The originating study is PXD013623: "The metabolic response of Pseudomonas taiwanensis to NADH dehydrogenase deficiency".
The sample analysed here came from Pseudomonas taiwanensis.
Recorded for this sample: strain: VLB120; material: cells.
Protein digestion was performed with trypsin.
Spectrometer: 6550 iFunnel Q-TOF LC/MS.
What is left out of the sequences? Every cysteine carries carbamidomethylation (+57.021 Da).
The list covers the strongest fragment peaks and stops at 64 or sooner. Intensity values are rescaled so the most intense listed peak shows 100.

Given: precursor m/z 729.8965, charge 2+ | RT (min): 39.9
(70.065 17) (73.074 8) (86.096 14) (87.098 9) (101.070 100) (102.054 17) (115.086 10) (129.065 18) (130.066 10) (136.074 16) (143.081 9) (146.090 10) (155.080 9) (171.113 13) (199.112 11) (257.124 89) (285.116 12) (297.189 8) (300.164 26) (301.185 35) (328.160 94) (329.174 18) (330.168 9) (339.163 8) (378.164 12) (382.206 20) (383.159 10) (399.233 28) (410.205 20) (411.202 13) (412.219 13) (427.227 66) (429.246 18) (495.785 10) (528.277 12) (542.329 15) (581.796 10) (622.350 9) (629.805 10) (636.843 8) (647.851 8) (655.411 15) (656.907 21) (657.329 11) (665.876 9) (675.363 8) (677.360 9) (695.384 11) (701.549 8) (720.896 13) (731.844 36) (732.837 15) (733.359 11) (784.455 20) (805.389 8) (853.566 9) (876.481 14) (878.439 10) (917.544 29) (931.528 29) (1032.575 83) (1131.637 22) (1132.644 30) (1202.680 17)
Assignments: 70.065 immonium P; 86.096 immonium L/I; 101.070 a2; 102.054 immonium E; 129.065 b2; 155.080 int(GP); 171.113 int(AV); 257.124 b3; 300.164 a4; 301.185 y3; 328.160 b4; 378.164 int(TFE); 399.233 a5; 410.205 b5-NH3; 412.219 y4-NH3; 427.227 b5; 429.246 y4; 528.277 b6; 542.329 y5; 655.411 y6; 657.329 b7-H2O; 665.876 y12++; 720.896 prec-H2O++; 784.455 y7; 931.528 y8; 1032.575 y9; 1131.637 y10; 1132.644 y10 M+1; 1202.680 y11
Peptide matches: {"AGQAVTFEIIQGPK": "near certain"}
PTMs: none; Elemental formula: C66H107N17O20; Mass error: -6.4 ppm; Protein's organism: Pseudomonas taiwanensis; Residues the ladder does not order: A1-G2, G12-K14